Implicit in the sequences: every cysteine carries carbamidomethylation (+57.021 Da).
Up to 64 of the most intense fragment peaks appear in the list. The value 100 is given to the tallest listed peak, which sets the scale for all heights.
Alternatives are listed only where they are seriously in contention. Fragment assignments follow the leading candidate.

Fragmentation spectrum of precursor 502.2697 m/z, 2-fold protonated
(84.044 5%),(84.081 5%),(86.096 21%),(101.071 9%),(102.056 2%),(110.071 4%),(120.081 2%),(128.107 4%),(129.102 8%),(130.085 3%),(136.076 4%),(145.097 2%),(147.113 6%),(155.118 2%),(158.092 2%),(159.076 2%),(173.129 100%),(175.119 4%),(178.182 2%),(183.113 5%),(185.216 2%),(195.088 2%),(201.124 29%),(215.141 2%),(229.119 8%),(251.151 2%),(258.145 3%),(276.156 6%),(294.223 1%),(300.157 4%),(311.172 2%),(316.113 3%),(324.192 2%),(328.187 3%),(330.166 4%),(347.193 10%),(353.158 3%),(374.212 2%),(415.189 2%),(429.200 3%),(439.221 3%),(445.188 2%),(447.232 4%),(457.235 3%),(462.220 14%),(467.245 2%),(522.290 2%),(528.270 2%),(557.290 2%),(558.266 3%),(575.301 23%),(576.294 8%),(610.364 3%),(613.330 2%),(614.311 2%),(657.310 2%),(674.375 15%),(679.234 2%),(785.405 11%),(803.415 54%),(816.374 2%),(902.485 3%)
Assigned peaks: 84.044 imm(E-H2O), 84.081 imm(K-NH3), 86.096 imm(L/I), 102.056 imm(E), 129.102 y1-H2O, 130.085 y1-NH3, 147.113 y1, 173.129 a2, 183.113 b2-H2O, 201.124 b2, 229.119 internal VE, 258.145 y2-H2O, 276.156 y2, 300.157 internal LDA, 316.113 internal DAE, 328.187 internal VEV, 330.166 b3, 347.193 y3, 429.200 internal LDAE, 462.220 y4, 557.290 y5-H2O, 575.301 y5, 674.375 y6, 785.405 y7-H2O, 803.415 y7, 902.485 y8
Putative peptide: TVEVLDAEK
Chance of being right: 0.99
Mods: none; Formula: C43H74N10O17; Monoisotopic mass: 1002.5233 Da; Mass error: +1.5 ppm; Protein: Uncharacterized protein (TGME49_217680, S8EUV4); Organism: Toxoplasma gondii; Observed mass: 1002.525 Da; Order not shown by the fragments: none

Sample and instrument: Sample organism: Toxoplasma gondii ME49. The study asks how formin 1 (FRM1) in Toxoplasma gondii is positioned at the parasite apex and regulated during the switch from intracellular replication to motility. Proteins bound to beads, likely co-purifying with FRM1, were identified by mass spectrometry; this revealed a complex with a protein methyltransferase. Experimental condition: strain: ME49; extract: in-gel tryptic digest. The protein sample was treated with trypsin for digestion. Data were collected on Orbitrap Eclipse.